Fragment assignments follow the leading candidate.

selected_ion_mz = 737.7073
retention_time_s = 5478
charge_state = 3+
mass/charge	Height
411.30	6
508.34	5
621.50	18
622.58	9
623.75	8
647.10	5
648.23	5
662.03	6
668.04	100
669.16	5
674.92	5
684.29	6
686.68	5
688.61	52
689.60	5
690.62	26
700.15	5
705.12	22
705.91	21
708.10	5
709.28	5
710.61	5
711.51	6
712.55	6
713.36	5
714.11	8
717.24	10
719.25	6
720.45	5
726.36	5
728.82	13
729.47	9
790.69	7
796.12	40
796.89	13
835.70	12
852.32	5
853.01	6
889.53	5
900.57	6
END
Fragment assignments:
621.50 → b6
622.58 → b6 M+1
668.04 → y18^3
690.62 → y13-H3PO4^2 or y12^2
705.12 → prec-H3PO4^3
717.24 → b7-NH3
726.36 → b14-H3PO4^2
796.12 → y14^2
889.53 → b16^2
900.57 → b9-H2O
Proposed sequence: (-17.03)-QVPAEILPSPQKT(+79.97)PEVTASR (low); else (-17.03)-QVPAEILPS(+79.97)PQKTPEVTASR (very low); else (-17.03)-QVPAEILPSPQKTPEVTAS(+79.97)R (very low); else (-17.03)-QVPAEILPSPQKTPEVT(+79.97)ASR (very low)
Source protein: Nascent polypeptide-associated complex subunit alpha, muscle-specific form (Naca, P70670)
Position in protein: 782-801
Protein's organism: Mus musculus
Observed mass: 2210.100 Da

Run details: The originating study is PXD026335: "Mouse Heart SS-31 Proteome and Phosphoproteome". The sample was sourced from Mus musculus. Recorded for this sample: material: heart; extract: phosphopeptide enrichment (Fe-IMAC); method: LTQ Orbitrap Velos, CID ion trap MS/MS. The digest was prepared with trypsin. Fragmentation used: CID. Fragment tolerance: 0.5 m/z.